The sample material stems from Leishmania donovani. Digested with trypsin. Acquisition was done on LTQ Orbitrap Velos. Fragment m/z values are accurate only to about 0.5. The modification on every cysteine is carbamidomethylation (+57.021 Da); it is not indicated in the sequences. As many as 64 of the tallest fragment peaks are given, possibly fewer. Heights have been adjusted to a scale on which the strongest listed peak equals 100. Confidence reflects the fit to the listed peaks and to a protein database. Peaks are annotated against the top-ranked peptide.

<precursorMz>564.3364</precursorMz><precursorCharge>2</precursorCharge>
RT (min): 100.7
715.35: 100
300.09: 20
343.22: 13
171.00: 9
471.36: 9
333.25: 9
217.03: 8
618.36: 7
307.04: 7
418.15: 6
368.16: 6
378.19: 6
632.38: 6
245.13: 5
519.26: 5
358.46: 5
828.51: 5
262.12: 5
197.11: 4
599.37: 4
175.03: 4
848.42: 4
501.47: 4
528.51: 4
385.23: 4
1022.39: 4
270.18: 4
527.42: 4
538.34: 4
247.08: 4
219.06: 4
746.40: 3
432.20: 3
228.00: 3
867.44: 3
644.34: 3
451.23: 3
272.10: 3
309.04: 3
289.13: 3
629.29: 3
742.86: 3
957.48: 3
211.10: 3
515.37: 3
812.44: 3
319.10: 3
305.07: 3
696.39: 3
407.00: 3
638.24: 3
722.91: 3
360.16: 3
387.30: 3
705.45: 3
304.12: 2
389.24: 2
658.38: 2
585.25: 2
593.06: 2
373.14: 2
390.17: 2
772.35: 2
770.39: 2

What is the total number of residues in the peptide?
10 residues.

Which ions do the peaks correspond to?
y1 (175.03) | y3 (343.22) | y4 (471.36) | y5 (618.36) | y6 (715.35) | y7 (828.51) | y8 (957.48) | b2 (171.00) | b3 (300.09) | a3 (272.10) | a4 (385.23) | a6 (629.29)

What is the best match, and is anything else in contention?
GIEIPFKPAR
Confidence: almost certain, 99%

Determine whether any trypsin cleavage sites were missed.
Zero missed sites.